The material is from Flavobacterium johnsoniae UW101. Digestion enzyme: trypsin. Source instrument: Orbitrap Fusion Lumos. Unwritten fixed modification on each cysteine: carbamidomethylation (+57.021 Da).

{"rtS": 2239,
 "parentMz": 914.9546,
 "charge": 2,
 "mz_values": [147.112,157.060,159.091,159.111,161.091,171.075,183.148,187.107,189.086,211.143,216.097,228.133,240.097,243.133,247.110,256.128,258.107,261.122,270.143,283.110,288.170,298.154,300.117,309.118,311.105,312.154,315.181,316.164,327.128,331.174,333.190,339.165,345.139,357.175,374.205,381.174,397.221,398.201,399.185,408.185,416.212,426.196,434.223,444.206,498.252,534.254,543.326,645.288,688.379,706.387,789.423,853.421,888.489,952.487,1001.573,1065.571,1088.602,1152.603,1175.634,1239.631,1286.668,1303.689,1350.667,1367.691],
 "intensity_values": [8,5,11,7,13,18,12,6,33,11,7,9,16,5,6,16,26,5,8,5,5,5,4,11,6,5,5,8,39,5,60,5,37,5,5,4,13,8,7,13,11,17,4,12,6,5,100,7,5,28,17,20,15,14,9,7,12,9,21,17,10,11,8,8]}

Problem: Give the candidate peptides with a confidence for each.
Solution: STSSVQSSLVM[Oxidation]YPIWK
Assignment confidence: high, 99%
Not ruled out: none

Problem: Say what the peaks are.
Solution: 147.112 is y1, 159.091 is imm(W), 159.111 is internal SV-CO, 161.091 is a2, 171.075 is b2-H2O, 183.148 is internal PI-CO, 187.107 is internal SV, 189.086 is b2, 211.143 is internal PI, 216.097 is internal QS, 228.133 is internal VQ, 247.110 is internal VM[Oxidation], 258.107 is b3-H2O, 261.122 is internal YP, 283.110 is internal M[Oxidation]Y-CO, 311.105 is internal M[Oxidation]Y, 315.181 is y2-H2O, 316.164 is y2-NH3, 333.190 is y2, 345.139 is b4-H2O, 374.205 is internal YPI, 397.221 is internal PIW, 416.212 is internal QSSL, 444.206 is b5-H2O, 543.326 is y4, 706.387 is y5, 789.423 is y6-CH4SO, 853.421 is y6, 888.489 is y7-CH4SO, 952.487 is y7, 1001.573 is y8-CH4SO, 1065.571 is y8, 1088.602 is y9-CH4SO, 1152.603 is y9, 1175.634 is y10-CH4SO, 1239.631 is y10, 1303.689 is y11-CH4SO, 1350.667 is y11-NH3, 1367.691 is y11

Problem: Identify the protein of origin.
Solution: glutaryl-CoA dehydrogenase (ETF) (Fjoh_1290, A5FKE5), residues 98 to 113.

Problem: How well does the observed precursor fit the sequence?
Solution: theoretical_mz=914.9611; error=-7.1 ppm.

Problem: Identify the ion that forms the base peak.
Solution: That's y4 at m/z 543.326, in other words the last 4 residues (PIWK), charge 1+.

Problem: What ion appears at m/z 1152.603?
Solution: The peak at m/z 1152.603 is the ion y9, which here means the last 9 residues (SLVMYPIWK), charge 1+.